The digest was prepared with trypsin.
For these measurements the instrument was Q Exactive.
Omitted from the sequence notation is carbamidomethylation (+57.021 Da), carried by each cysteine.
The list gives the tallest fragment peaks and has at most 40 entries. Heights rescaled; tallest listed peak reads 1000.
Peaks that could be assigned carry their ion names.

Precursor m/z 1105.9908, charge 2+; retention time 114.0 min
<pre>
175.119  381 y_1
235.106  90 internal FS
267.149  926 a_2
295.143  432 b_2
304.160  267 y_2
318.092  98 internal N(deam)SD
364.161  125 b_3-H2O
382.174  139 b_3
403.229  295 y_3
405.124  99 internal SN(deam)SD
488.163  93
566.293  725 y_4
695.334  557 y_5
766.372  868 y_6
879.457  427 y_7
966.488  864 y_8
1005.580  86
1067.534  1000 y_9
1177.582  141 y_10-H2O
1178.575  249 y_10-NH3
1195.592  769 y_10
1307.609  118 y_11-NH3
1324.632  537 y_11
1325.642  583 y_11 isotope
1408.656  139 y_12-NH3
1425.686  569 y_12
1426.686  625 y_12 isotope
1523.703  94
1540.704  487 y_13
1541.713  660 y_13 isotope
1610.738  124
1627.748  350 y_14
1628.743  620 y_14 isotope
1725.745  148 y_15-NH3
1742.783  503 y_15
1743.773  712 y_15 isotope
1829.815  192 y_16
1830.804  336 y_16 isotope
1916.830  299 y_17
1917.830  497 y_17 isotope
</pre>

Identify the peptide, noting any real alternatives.
FFSSN(deam)SDTEQTSLAEYVER (highly likely, 95%)

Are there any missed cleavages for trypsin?
Zero missed sites.